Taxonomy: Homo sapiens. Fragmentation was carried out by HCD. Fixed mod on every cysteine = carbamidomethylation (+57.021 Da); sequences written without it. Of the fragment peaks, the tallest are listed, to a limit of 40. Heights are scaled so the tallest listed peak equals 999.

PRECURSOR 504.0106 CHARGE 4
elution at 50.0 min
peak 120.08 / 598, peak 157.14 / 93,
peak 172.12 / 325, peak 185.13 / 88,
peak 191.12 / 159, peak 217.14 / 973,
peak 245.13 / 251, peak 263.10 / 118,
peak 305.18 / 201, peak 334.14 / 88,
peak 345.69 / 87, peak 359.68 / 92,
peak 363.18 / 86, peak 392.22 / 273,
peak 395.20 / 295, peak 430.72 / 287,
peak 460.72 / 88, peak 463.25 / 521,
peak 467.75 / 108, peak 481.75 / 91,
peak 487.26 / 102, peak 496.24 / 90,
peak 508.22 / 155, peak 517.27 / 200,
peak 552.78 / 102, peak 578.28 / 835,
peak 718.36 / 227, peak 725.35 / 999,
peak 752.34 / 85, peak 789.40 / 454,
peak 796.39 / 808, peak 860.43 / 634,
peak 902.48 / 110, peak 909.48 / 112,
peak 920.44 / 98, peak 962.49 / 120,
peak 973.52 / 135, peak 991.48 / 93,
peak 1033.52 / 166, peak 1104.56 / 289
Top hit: MIPAHDSPLAALAFDASGTK
Chance of being right: 99%
Modified residues: none
Molecular formula: C89H141N23O28S
Calculated mass: 2012.0037 Da
Bond coverage: 11 of 19
Protein: WD repeat domain phosphoinositide-interacting protein 2 (WIPI2, Q9Y4P8)
Taxon: Homo sapiens
Annotation: 120.08 [immonium F], 157.14 [internal LA-CO], 185.13 [internal LA], 217.14 [a2+], 245.13 [b2+], 263.10 [internal FD], 305.18 [y3+], 334.14 [internal AFD], 363.18 [y7++], 392.22 [y4+], 463.25 [y5+], 481.75 [b9++], 508.22 [internal PAHDS], 517.27 [b10++], 552.78 [b11++], 578.28 [y6+], 725.35 [y7+], 752.34 [b7+], 796.39 [y8+], 909.48 [y9+], 962.49 [b9+], 1033.52 [b10+], 1104.56 [b11+]